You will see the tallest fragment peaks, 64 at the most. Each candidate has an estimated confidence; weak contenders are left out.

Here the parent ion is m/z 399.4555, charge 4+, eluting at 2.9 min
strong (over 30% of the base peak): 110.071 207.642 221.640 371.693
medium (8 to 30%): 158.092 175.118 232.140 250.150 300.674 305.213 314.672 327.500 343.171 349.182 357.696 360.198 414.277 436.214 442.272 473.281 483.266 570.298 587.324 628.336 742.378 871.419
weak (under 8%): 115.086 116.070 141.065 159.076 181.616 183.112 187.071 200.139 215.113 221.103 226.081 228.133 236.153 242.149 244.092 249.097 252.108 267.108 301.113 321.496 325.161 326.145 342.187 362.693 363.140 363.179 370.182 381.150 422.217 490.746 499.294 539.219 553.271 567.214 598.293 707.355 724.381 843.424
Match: [TMTpro]-HGENEHNLQGR, 99%
Modifications: a TMTpro tag on the N-terminus
Elemental formula: C59[13C]7H104N22[15N]2O22
Monoisotopic mass: 1593.7933 Da
Precursor error: -0.2 ppm
Explained intensity: 71%
Protein: 6-phosphofructo-2-kinase/fructose-2,6-bisphosphatase 3 (PFKFB3, Q16875)
Peak labels:
m/z 110.071: imm H
m/z 221.640: b1++
m/z 371.693: b4++
m/z 360.198: y3
m/z 587.324: y5
m/z 473.281: y4
m/z 314.672: b3++
m/z 305.213: intact tag
m/z 232.140: y2
m/z 436.214: b5++
m/z 175.118: y1
m/z 442.272: b1
m/z 343.171: y3-NH3
m/z 250.150: b2++
m/z 158.092: y1-NH3
m/z 570.298: y5-NH3
m/z 871.419: b5
m/z 628.336: b3
m/z 742.378: b4
m/z 414.277: a1
m/z 499.294: b2
m/z 226.081: internal EN-H2O
m/z 249.097: internal EH-H2O
m/z 200.139: internal NL-CO
m/z 724.381: y6
m/z 215.113: y2-NH3
m/z 252.108: internal HN
m/z 187.071: internal GE
m/z 159.076: internal GE-CO
m/z 363.179: b4-NH3++
m/z 244.092: internal EN
m/z 363.140: internal NEH-H2O
m/z 843.424: a5
m/z 242.149: internal LQ
m/z 707.355: y6-NH3
m/z 267.108: internal EH
m/z 301.113: internal GEN
m/z 342.187: y3-H2O
m/z 381.150: internal NEH
m/z 362.693: y6++
m/z 228.133: internal NL

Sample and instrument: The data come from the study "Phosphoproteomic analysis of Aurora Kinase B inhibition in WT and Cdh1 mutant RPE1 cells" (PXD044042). Origin (species): Homo sapiens. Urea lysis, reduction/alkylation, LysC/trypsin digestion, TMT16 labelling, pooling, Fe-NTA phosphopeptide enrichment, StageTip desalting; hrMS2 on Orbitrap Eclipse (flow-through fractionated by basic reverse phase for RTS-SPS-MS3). Digest: trypsin. MS2 spectra: HCD, acquired on Orbitrap Eclipse.